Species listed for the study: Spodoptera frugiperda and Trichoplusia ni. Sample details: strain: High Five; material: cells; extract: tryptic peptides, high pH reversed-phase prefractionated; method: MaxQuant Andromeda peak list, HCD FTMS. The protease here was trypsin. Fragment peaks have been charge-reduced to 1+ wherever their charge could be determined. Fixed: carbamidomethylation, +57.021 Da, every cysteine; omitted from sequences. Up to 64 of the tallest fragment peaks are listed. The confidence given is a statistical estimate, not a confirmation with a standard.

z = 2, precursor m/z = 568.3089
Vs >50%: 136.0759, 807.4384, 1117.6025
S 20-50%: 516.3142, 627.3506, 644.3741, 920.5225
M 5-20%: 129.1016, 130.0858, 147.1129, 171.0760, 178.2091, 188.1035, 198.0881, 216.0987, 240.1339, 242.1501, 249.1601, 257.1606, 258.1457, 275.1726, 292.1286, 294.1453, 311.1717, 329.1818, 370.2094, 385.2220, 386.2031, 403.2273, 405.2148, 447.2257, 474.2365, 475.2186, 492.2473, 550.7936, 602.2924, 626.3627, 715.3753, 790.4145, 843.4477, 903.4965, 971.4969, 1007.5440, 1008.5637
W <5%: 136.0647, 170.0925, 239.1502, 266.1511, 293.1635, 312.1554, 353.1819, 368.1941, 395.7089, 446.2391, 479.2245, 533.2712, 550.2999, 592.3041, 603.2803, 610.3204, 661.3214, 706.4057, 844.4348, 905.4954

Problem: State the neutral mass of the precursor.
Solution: In daltons, 1134.603, from (m/z − 1.00728) × 2.

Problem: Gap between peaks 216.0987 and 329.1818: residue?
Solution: gap=113.0831; residue=leucine or isoleucine (L/I); residue mass=113.0841

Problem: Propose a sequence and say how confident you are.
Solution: QSLYQLQQK [confident]

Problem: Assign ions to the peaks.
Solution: 807.4384 y6, 136.0759 imm. Y, 644.3741 y5, 516.3142 y4, 920.5225 y7, 627.3506 y5-17, 403.2273 y3, 258.1457 y2-17, 292.1286 internal-YQ, 602.2924 b5-18, 386.2031 y3-17, 843.4477 b7-18, 275.1726 y2, 216.0987 b2, 311.1717 b3-18, 147.1129 y1, 1007.5440 y8, 715.3753 b6-18, 475.2186 b4-17, 188.1035 a2, 198.0881 b2-18, 257.1606 y2-18, 385.2220 y3-18, 405.2148 internal-LYQ, 370.2094 internal-QLQ, 492.2473 b4, 129.1016 y1-18, 329.1818 b3, 790.4145 y6-17, 242.1501 internal-QL, 971.4969 b8-18, 474.2365 b4-18, 130.0858 y1-17, 903.4965 y7-17, 533.2712 internal-YQLQ, 312.1554 b3-17, 603.2803 b5-17, 395.7089 y6-17^2

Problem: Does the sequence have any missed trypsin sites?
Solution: No missed sites.

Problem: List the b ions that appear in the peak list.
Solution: b2, b3 and b4.

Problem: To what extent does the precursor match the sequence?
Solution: The theoretical value, m/z 568.3089, yields a relative error of -0.1 ppm.

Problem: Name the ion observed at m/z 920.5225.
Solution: The signal at m/z 920.5225 is annotated y7: the last 7 residues (LYQLQQK), charge 1+.